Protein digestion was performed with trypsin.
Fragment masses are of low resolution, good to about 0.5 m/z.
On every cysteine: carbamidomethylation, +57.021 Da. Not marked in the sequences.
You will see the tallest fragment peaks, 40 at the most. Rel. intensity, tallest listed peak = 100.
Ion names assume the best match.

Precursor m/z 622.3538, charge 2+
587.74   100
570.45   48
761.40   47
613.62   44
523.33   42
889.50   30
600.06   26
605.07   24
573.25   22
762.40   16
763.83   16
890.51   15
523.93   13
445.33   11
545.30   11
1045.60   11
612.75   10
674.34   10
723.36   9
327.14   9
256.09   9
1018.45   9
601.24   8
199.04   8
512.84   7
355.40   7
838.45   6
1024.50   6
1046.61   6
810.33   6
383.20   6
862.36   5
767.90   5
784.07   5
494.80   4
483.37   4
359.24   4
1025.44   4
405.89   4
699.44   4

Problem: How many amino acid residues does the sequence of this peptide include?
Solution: Number of residues: 12.

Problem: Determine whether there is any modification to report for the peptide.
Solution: No, none.

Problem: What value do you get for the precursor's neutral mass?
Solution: Evaluating 2 × (m/z − 1.00728) gives 1242.693 Da.

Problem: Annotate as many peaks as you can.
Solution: 359.24 (y3); 545.30 (y5); 674.34 (y6); 761.40 (y7); 889.50 (y8); 445.33 (y8++); 494.80 (y9++); 1045.60 (y10); 523.33 (y10++); 199.04 (b2); 256.09 (b3); 355.40 (b4); 483.37 (b5); 570.45 (b6); 699.44 (b7); 613.62 (prec-H2O++); 762.40 (y7 isotope); 890.51 (y8 isotope); 1046.61 (y10 isotope)

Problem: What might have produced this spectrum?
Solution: VVGVKSEGEIAR, probability 0.99

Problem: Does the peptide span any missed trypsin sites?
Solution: 1 missed, following K5.

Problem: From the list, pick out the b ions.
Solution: b2, b3, b4, b5, b6 and b7.

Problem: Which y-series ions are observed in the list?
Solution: y3, y5, y6, y7, y8, y9 and y10.

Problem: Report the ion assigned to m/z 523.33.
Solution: That's y10++ at m/z 523.33, in other words the last 10 residues (GVKSEGEIAR), charge 2+.